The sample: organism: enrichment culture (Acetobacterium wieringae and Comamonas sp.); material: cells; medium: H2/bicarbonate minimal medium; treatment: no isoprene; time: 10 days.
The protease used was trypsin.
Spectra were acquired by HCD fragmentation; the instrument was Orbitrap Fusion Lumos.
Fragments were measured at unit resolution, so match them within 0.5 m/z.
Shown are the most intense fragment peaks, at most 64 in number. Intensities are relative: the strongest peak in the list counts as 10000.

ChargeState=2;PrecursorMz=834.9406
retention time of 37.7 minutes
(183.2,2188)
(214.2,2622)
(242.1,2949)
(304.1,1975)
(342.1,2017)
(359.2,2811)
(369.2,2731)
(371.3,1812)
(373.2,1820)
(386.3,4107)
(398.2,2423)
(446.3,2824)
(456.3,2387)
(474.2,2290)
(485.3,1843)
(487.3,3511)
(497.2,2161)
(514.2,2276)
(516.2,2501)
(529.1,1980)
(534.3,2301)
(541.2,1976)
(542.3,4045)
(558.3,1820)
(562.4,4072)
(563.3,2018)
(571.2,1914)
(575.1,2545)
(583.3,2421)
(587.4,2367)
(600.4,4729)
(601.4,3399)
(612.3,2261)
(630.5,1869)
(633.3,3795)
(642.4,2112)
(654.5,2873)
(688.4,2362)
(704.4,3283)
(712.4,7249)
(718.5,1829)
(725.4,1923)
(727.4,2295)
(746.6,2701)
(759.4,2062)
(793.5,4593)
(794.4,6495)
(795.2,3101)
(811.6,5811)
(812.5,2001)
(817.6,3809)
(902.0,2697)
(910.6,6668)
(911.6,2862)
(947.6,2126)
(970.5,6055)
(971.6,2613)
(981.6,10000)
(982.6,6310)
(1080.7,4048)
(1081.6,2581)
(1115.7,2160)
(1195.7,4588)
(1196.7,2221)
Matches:
#1 MGDGLDVAVVGIGVPNR (near certain, 99%)
PTMs: none | Formula: C71H121N21O23S | Calculated monoisotopic mass: 1667.8665 Da | Precursor error: +0.1 ppm | Cleavages seen: 10 of 16 | Neutral mass: 1667.867 Da | Order taken from the database: M1-D3, G4-L5, G11-I12, P15-R17
Fragment ions: 304.1 b3, 369.2 y3-17, 386.3 y3, 446.3 a5, 456.3 b5-18, 474.2 b5, 485.3 y4, 542.3 y5, 571.2 b6-18, 688.4 b7, 712.4 y7, 759.4 b8, 811.6 y8, 812.5 y8 iso1, 910.6 y9, 911.6 y9 iso1, 981.6 y10, 982.6 y10 iso1, 1080.7 y11, 1081.6 y11 iso1, 1195.7 y12, 1196.7 y12 iso1